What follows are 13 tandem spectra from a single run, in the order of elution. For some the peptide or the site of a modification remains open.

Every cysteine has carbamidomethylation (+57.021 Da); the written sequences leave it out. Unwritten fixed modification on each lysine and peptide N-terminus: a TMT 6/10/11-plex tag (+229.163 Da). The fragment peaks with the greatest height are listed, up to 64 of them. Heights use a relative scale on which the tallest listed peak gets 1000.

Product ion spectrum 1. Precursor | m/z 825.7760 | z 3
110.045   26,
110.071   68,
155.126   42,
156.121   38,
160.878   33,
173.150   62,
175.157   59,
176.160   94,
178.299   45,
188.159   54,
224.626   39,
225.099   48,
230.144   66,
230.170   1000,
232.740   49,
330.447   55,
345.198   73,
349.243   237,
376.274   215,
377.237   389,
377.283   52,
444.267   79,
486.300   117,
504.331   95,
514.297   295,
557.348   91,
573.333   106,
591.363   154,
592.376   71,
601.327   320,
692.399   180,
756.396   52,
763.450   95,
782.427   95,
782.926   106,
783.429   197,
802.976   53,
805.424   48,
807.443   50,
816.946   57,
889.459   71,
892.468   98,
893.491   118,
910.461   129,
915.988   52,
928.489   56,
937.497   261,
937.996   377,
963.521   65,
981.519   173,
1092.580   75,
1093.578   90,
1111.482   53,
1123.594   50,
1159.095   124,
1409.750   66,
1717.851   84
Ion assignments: Imm-H at 110.07 | int HS at 225.10 | tag ion at 230.17 | a1 at 349.24 | y1 at 376.27 | b1 at 377.24 | a2 at 486.30 | y2 at 504.33 | b2 at 514.30 | a3 at 573.33 | y3 at 591.36 | b3 at 601.33 | b9++ at 756.40 | y5 at 763.45 | int PPDKD at 782.43 | y10++ at 782.93 | y10++ iso1 at 783.43 | b6 at 910.46 | y13-H2O++ at 928.49 | y13++ at 937.50 | y13++ iso1 at 938.00 | y7 at 963.52 | y8 at 1092.58 | y8 iso1 at 1093.58
Top candidate: FHSPPDKDEAEATSQK as its M+1 isotope
Confidence: 99%
Other possibilities: none
Formula: C100[13C]12H175N24[15N]3O35

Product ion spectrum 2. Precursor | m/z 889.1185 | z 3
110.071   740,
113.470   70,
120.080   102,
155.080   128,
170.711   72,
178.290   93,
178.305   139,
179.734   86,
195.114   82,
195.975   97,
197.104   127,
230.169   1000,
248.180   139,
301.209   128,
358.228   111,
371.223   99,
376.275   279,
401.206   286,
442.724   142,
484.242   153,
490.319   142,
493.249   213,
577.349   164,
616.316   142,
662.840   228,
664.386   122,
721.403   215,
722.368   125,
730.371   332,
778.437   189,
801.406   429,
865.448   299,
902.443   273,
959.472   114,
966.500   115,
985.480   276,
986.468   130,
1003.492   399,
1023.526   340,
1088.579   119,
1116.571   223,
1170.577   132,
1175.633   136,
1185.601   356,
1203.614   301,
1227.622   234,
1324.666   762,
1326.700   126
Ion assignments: Imm-H at 110.07 | Imm-F at 120.08 | int PG at 155.08 | tag ion at 230.17 | b1 at 301.21 | b2 at 358.23 | y1 at 376.28 | y2 at 490.32 | y3 at 577.35 | b6 at 616.32 | y12++ at 662.84 | y4 at 664.39 | y5 at 721.40 | y13-H2O++ at 722.37 | b7 at 730.37 | y6 at 778.44 | b8 at 801.41 | y7 at 865.45 | b9 at 902.44 | y18-NH3++ at 959.47 | y8 at 966.50 | b10-H2O at 985.48 | b10-NH3 at 986.47 | b10 at 1003.49 | y9 at 1023.53 | b11 at 1116.57 | y10 at 1170.58 | b12-H2O at 1185.60 | b12 at 1203.61 | y11 at 1227.62 | y12 at 1324.67
Top candidate: AGGGGSNATTLSHPGFGTSGGSSNK as its M+1 isotope
Confidence: 99%
Other possibilities: none
Formula: C105[13C]8H180N32[15N]2O40

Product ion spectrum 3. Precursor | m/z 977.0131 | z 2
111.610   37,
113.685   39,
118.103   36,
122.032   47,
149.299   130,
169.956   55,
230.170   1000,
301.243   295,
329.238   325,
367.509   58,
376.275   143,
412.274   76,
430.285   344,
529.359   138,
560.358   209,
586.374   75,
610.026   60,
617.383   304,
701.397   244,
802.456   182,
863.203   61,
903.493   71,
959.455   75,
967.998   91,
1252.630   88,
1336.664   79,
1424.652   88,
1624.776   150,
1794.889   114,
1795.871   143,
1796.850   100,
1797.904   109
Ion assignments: tag ion at 230.17 | a1 at 301.24 | b1 at 329.24 | y1 at 376.28 | b2-H2O at 412.27 | b2 at 430.29 | b3 at 529.36 | y3 at 560.36 | b4 at 586.37 | y4 at 617.38 | b5 at 701.40 | b6 at 802.46 | y7 at 903.49 | precursor-NH3++ at 968.00
Top candidate: VTVGDTSCTGQGPSK as its M+1 isotope
Confidence: 99%
Other possibilities: none
Formula: C75[13C]8H140N20[15N]2O29S

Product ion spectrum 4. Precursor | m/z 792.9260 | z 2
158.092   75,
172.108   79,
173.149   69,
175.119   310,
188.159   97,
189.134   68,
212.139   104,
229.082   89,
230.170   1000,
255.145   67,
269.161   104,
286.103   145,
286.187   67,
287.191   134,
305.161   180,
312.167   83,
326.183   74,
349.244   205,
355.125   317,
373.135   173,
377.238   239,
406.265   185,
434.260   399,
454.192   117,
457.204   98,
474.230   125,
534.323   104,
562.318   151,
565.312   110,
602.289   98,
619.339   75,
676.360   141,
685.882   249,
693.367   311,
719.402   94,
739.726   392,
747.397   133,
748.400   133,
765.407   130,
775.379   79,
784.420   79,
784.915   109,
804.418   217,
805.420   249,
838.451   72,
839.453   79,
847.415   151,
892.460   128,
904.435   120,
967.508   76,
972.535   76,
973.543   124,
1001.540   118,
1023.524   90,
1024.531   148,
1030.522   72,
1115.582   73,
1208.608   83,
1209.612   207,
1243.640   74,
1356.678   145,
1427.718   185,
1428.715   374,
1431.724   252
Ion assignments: y1-NH3 at 172.11 | y1 at 189.13 | tag ion at 230.17 | y2-NH3 at 269.16 | y2 at 286.19 | y3-NH3 at 326.18 | a1 at 349.24 | b1 at 377.24 | a2 at 406.27 | b2 at 434.26 | a3 at 534.32 | b3 at 562.32 | b4 at 619.34 | b5 at 676.36 | a6 at 719.40 | b6 at 747.40 | b7 at 804.42 | y9 at 838.45 | y10-NH3 at 892.46 | y12 at 1023.52 | y14 at 1208.61
Top candidate: FGQGGAGPVGGQGPR[+14.0157]
Confidence: 70%
Other possibilities: something else, 30%

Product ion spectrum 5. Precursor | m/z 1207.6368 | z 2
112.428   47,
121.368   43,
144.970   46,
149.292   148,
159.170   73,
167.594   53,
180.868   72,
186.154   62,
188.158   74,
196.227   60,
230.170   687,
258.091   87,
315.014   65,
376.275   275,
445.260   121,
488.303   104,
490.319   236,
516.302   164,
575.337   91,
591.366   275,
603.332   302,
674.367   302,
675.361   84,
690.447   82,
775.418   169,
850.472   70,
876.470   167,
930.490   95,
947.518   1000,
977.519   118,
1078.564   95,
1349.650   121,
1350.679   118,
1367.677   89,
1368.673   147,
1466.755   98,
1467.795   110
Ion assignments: tag ion at 230.17 | int PC at 258.09 | y1 at 376.28 | b3 at 445.26 | a4 at 488.30 | y2 at 490.32 | b4 at 516.30 | a5 at 575.34 | y3 at 591.37 | b5 at 603.33 | b6 at 674.37 | y4 at 690.45 | b7 at 775.42 | y5 at 850.47 | b8 at 876.47 | y6-NH3 at 930.49 | y6 at 947.52 | b9 at 977.52 | b10 at 1078.56 | b13 at 1367.68 | b13 iso1 at 1368.67 | b14 at 1466.76
Top candidate: GTGASATTTTTSTVPCVTNK as its M+1 isotope
Confidence: 99%
Other possibilities: none
Formula: C94[13C]8H175N25[15N]2O37S

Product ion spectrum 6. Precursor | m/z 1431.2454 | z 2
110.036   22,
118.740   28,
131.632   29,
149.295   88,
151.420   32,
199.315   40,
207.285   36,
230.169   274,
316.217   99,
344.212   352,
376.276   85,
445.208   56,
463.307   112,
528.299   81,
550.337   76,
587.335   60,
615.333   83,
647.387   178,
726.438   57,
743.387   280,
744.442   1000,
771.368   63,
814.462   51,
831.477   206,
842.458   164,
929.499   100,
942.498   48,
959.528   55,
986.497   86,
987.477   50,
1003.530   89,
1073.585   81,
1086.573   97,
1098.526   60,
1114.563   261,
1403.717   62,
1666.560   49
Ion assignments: tag ion at 230.17 | a1 at 316.22 | b1 at 344.21 | y1 at 376.28 | y2 at 463.31 | b3 at 528.30 | y3 at 550.34 | a4 at 587.34 | b4 at 615.33 | y4 at 647.39 | y5-H2O at 726.44 | b5 at 743.39 | y5 at 744.44 | y6-NH3 at 814.46 | y6 at 831.48 | b6 at 842.46 | b7 at 929.50 | y7-NH3 at 942.50 | y7 at 959.53 | b8 at 986.50 | y8 at 1073.59 | a9 at 1086.57 | b9 at 1114.56 | y11 at 1403.72
Top candidate: NPSSQVSGQPFVQTTNQSPPSSK as its M+1 isotope
Confidence: 99%
Other possibilities: none
Formula: C117[13C]8H200N32[15N]2O42

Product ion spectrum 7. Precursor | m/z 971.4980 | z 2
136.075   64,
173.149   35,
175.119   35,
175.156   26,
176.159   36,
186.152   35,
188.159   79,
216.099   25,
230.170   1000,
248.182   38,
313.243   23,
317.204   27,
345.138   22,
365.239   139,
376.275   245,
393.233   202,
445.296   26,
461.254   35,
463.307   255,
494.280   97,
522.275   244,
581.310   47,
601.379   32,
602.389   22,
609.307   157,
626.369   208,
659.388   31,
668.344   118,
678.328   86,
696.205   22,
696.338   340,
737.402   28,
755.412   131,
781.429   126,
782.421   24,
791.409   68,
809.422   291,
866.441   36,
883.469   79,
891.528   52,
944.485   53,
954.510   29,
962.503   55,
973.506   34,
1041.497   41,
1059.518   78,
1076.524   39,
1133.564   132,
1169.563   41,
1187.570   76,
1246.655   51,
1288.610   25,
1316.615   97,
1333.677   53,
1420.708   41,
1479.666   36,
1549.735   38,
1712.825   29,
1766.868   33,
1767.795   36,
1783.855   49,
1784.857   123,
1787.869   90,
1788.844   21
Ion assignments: Imm-Y at 136.08 | int SQ at 216.10 | tag ion at 230.17 | int SQE at 345.14 | a1 at 365.24 | y1 at 376.28 | b1 at 393.23 | y2-H2O at 445.30 | y2 at 463.31 | a2 at 494.28 | b2 at 522.28 | a3 at 581.31 | b3 at 609.31 | y3 at 626.37 | a4 at 668.34 | b4-H2O at 678.33 | b4 at 696.34 | y4-H2O at 737.40 | y4 at 755.41 | a5 at 781.43 | b5-H2O at 791.41 | b5 at 809.42 | y5-NH3 at 866.44 | y5 at 883.47 | b7-H2O at 1041.50 | b7 at 1059.52 | y7 at 1133.56 | b8-H2O at 1169.56 | b8 at 1187.57 | y8 at 1246.66 | b9 at 1316.62 | y9 at 1333.68 | y10 at 1420.71 | b10 at 1479.67
Top candidate: YESSLYSQEYSK
Confidence: 99%
Other possibilities: none
Formula: C82[13C]8H134N16[15N]2O29

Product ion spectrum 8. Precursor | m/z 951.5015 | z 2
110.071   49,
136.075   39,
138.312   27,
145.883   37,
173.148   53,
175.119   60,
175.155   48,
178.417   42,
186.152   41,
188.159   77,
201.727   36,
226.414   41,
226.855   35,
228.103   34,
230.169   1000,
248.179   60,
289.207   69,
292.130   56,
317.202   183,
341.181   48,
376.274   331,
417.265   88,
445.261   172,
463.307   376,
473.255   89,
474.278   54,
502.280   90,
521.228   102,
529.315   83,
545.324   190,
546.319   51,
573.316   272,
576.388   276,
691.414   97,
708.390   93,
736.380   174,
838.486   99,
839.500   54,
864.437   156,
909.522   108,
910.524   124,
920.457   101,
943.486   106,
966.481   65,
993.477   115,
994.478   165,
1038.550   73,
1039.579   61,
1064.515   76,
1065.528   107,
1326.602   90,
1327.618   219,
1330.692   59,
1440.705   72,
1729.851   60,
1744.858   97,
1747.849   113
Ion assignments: Imm-Y at 136.08 | tag ion at 230.17 | a1 at 289.21 | int YQ at 292.13 | b1 at 317.20 | y1 at 376.27 | a2 at 417.27 | b2 at 445.26 | y2 at 463.31 | a3 at 474.28 | b3 at 502.28 | a4 at 545.32 | b4 at 573.32 | y3 at 576.39 | y4 at 691.41 | b5 at 736.38 | y5 at 838.49 | b6 at 864.44 | y6 at 909.52 | y6 iso1 at 910.52 | b7 at 993.48 | y7 at 1038.55 | b8 at 1064.52 | b10 at 1326.60 | y11-NH3 at 1440.71
Top candidate: SQGAYQEAFDISK
Confidence: 99%
Other possibilities: none
Formula: C79[13C]8H134N18[15N]2O27

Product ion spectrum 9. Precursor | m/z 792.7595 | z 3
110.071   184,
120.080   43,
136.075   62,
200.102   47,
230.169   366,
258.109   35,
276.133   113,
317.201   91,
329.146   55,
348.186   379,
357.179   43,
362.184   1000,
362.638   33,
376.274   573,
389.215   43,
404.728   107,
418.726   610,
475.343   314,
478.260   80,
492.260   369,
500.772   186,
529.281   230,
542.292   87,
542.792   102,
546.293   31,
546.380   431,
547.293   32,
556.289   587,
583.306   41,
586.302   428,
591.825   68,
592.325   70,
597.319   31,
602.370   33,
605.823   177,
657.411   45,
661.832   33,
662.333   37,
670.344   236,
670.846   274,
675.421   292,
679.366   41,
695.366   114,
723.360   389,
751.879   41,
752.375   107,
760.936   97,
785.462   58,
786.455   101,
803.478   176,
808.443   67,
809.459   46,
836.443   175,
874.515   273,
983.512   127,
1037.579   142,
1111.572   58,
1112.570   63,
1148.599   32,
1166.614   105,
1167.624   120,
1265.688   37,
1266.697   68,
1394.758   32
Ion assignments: Imm-H at 110.07 | Imm-F at 120.08 | Imm-Y at 136.08 | int AQ at 200.10 | tag ion at 230.17 | int QE at 258.11 | int FQ at 276.13 | b1 at 317.20 | int AQE at 329.15 | int QVE at 357.18 | b5++ at 362.18 | y1 at 376.27 | int LFQ at 389.22 | b6++ at 418.73 | y2 at 475.34 | b7++ at 492.26 | b3 at 529.28 | y3 at 546.38 | b8++ at 556.29 | b4 at 586.30 | b9++ at 605.82 | y4-H2O at 657.41 | b10-NH3++ at 661.83 | b10-NH3++ iso1 at 662.33 | b10++ at 670.34 | b10++ iso1 at 670.85 | y4 at 675.42 | a5 at 695.37 | b5 at 723.36 | b11++ at 751.88 | y5-NH3 at 786.46 | y5 at 803.48 | b6 at 836.44 | y6 at 874.52 | b7 at 983.51 | y7 at 1037.58 | b8 at 1111.57 | b8 iso1 at 1112.57 | y8 at 1166.61 | y8 iso1 at 1167.62 | y9 at 1265.69
Top candidate: SPDGHLFQVEYAQEAVK
Confidence: 99%
Other possibilities: none
Formula: C102[13C]8H168N24[15N]2O32

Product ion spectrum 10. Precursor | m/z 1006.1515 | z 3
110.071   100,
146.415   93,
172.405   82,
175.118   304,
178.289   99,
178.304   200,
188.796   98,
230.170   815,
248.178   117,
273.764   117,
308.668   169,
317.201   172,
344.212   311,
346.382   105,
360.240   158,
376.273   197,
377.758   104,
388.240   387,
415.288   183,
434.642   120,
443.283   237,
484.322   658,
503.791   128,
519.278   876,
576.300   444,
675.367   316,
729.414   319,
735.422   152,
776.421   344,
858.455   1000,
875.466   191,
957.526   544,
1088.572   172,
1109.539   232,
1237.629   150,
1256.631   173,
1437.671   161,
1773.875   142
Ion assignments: Imm-H at 110.07 | y1 at 175.12 | tag ion at 230.17 | b1 at 317.20 | a2 at 360.24 | b2 at 388.24 | y4 at 484.32 | b3 at 519.28 | b5 at 729.41 | y6 at 735.42 | b6 at 858.46 | b7 at 957.53 | b8 at 1088.57 | y9 at 1109.54
Top candidate: SAMPIEVMM[+15.9949]NETAQQNMENHPVIR as its M+1 isotope
Confidence: 75%
Other possibilities: SAMPIEVMMNETAQQNM[+15.9949]ENHPVIR as its M+1 isotope, 15%; SAMPIEVM[+15.9949]MNETAQQNMENHPVIR as its M+1 isotope, 5%

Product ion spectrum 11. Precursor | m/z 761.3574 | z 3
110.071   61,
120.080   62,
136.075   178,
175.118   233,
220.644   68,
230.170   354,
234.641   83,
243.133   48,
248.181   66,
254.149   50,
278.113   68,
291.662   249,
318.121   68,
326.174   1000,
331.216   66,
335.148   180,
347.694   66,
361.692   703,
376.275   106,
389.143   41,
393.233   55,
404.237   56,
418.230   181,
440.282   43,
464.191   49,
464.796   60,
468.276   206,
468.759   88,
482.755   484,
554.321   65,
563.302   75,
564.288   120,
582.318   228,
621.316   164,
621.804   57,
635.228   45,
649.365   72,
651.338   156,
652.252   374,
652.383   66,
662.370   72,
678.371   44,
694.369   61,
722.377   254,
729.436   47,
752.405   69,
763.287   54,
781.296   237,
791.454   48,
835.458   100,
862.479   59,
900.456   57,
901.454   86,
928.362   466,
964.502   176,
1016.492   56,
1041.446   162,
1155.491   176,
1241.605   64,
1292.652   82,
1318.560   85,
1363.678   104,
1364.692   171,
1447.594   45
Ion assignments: Imm-H at 110.07 | Imm-F at 120.08 | Imm-Y at 136.08 | y1 at 175.12 | tag ion at 230.17 | b2++ at 234.64 | int LE at 243.13 | int S[-18.0106]AL at 254.15 | int YN at 278.11 | b3++ at 291.66 | y2-NH3 at 318.12 | b4++ at 326.17 | b1 at 331.22 | y2 at 335.15 | b5++ at 361.69 | b6++ at 418.23 | a2 at 440.28 | y3 at 464.19 | b2 at 468.28 | b7++ at 482.76 | a3 at 554.32 | b8++ at 564.29 | b3 at 582.32 | y5-NH3 at 635.23 | b4 at 651.34 | y5 at 652.25 | b5 at 722.38 | y6-H2O at 763.29 | y6 at 781.30 | b6 at 835.46 | y7 at 928.36 | b7 at 964.50 | y8 at 1041.45 | y9 at 1155.49 | b9 at 1241.61 | y10 at 1318.56 | y11 at 1447.59
Top candidate: THNS[-18.0106]ALEYNIFEGMECR
Confidence: 90%
Other possibilities: none
Formula: C95[13C]4H149N26[15N]O31S2

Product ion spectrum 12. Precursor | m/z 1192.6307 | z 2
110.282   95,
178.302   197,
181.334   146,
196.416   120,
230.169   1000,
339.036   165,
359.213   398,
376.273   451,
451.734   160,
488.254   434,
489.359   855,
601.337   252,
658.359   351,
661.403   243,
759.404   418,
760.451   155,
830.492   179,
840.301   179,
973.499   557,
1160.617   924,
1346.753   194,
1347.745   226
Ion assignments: tag ion at 230.17 | b1 at 359.21 | y1 at 376.27 | b2 at 488.25 | y2 at 489.36 | b3 at 601.34 | b4 at 658.36 | y4 at 661.40 | b5 at 759.40 | b7 at 973.50 | y11-CH4SO at 1346.75
Top candidate: EELGTVN[+0.9840]GM[+15.9949]TITMVGDLK as its M+1 isotope
Confidence: 90%
Other possibilities: none
Formula: C96[13C]8H177N21[15N]2O35S2

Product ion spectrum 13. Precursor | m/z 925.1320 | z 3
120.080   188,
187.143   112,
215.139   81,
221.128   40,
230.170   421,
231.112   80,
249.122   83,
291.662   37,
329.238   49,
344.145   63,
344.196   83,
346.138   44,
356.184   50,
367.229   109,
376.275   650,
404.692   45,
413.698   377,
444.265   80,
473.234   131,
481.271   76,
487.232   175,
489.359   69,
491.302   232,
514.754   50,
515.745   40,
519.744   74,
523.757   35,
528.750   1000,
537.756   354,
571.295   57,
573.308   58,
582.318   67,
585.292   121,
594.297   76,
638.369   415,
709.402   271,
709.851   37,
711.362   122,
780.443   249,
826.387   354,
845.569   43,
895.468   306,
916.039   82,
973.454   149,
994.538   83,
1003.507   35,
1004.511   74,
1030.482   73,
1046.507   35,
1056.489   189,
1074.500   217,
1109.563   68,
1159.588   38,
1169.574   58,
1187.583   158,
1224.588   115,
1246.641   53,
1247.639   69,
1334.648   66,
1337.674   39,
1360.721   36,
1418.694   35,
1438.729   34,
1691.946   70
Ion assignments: Imm-F at 120.08 | int TL-CO at 187.14 | int TL at 215.14 | int FT-CO at 221.13 | tag ion at 230.17 | int FT-H2O at 231.11 | int FT at 249.12 | b3++ at 291.66 | int LDD at 344.15 | b4++ at 356.18 | b1 at 367.23 | y1 at 376.28 | b5-H2O++ at 404.69 | b5++ at 413.70 | b2 at 481.27 | b6++ at 487.23 | y2 at 491.30 | b7-H2O++ at 528.75 | b7++ at 537.76 | b3 at 582.32 | b8-H2O++ at 585.29 | b8++ at 594.30 | y3 at 638.37 | y4 at 709.40 | b4 at 711.36 | y5 at 780.44 | b5 at 826.39 | y6 at 895.47 | b6 at 973.45 | y7 at 994.54 | a7 at 1046.51 | b7-H2O at 1056.49 | b7 at 1074.50 | y8 at 1109.56 | a8 at 1159.59 | b8-H2O at 1169.57 | b8 at 1187.58 | y9 at 1224.59 | b9 at 1334.65 | y10 at 1337.67 | y11 at 1438.73
Top candidate: HNTEDFTLFTLDDVDAAFDK as its M+1 isotope
Confidence: 99%
Other possibilities: none
Formula: C119[13C]8H188N26[15N]2O41

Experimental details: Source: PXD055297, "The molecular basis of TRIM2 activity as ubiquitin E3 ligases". Organisms in this study: Homo sapiens and Mus musculus. Sample conditions: method: TMT isobaric labelling, high pH reversed-phase fractionation, nanoLC-MS/MS DDA; fraction: fraction 11. The protein sample was treated with trypsin for digestion. MS2 fragmentation method: HCD.